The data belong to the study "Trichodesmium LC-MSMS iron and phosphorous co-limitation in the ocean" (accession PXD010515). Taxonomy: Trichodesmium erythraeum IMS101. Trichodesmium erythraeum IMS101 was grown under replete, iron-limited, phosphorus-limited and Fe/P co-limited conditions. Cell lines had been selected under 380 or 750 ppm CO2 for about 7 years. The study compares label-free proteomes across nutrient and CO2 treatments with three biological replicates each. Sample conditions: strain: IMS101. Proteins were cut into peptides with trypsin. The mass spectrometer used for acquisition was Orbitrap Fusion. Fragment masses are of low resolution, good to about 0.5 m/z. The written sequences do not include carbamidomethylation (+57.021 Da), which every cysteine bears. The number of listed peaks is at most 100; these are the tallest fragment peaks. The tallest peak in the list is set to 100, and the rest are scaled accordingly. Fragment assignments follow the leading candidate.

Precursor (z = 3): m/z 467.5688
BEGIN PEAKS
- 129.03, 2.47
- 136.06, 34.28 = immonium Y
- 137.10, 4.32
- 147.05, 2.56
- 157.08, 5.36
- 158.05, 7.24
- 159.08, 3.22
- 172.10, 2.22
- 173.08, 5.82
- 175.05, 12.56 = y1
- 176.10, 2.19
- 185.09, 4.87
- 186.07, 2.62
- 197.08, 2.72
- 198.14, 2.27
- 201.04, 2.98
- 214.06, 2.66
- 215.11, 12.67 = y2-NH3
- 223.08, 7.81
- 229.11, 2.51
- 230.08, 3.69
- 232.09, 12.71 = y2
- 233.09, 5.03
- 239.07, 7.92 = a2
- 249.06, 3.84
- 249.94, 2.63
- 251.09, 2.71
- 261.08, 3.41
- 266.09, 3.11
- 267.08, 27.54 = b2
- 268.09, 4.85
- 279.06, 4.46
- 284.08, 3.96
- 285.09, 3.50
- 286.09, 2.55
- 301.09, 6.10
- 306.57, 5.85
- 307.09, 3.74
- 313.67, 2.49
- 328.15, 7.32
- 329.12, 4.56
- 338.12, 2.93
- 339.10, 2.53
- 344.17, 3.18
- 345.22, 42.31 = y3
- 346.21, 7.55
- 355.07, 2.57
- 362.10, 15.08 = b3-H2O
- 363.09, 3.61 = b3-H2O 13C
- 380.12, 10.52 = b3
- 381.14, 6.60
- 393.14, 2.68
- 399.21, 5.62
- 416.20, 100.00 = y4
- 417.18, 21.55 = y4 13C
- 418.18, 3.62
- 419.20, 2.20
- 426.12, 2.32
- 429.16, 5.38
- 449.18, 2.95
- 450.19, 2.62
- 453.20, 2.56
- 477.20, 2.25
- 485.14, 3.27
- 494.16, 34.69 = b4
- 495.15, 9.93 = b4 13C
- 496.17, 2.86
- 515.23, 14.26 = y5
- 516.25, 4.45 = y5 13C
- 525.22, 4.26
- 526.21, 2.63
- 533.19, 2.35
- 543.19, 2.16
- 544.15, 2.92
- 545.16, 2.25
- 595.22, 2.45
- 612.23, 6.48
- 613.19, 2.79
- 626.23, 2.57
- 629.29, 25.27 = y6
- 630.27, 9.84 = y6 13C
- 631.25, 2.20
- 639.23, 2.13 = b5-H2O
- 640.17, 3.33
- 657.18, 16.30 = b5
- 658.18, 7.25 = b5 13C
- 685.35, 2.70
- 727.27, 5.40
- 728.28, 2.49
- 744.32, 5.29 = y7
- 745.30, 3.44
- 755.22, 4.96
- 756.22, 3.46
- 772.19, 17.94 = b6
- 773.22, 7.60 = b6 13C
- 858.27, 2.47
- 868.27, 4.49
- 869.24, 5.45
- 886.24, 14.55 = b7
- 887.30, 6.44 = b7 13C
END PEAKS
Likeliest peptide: HELNYDNVALGR
Probability correct: 99%
Mods: none; Theoretical neutral mass: 1399.6844 Da; Precursor mass error: +0.1 ppm; Explained intensity: 64%; Cleavages seen: 10 of 11; From protein: NAD(P)H-quinone oxidoreductase subunit I (ndhI, Q115G6); Organism: Trichodesmium erythraeum; Neutral mass: 1399.685 Da; Stretches of unproven order: H1-E2